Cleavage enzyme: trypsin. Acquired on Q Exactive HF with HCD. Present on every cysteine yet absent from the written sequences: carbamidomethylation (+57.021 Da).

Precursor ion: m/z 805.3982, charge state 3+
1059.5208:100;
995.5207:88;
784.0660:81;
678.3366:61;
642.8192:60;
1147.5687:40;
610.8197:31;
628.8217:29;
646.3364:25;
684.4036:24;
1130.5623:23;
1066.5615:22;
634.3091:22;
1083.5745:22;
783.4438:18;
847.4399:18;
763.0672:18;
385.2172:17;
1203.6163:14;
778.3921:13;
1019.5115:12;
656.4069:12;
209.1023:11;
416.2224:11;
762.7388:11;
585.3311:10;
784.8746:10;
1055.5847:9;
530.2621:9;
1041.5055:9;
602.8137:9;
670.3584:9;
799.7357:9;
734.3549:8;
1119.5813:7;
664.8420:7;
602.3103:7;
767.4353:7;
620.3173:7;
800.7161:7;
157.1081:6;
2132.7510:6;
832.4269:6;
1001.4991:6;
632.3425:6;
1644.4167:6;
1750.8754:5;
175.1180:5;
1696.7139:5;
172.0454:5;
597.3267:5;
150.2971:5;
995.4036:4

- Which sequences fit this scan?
  RIDTVVM(+15.99)STQHAPDIGM(+15.99)NQLR
P(correct): 99%

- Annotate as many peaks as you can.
  * 1059.5208 = y9
* 995.5207 = y9-CH4SO
* 784.0660 = precursor-CH4SO+++
* 678.3366 = b12++
* 642.8192 = b11++
* 1147.5687 = b10
* 684.4036 = b6
* 1130.5623 = y10
* 1066.5615 = y10-CH4SO
* 634.3091 = y11++
* 1083.5745 = b10-CH4SO
* 783.4438 = y7-CH4SO
* 847.4399 = y7
* 385.2172 = b3
* 1203.6163 = y11-CH4SO
* 1019.5115 = b9
* 656.4069 = a6
* 209.1023 = int(HA)
* 416.2224 = b7++
* 585.3311 = b5
* 530.2621 = y9++
* 1041.5055 = y9-H2O
* 602.8137 = y11-CH4SO++ M+1
* 670.3584 = y6-CH4SO
* 734.3549 = y6
* 1119.5813 = a10
* 602.3103 = y11-CH4SO++
* 767.4353 = b7-CH4SO
* 157.1081 = y1-H2O
* 1001.4991 = b9-H2O
* 175.1180 = y1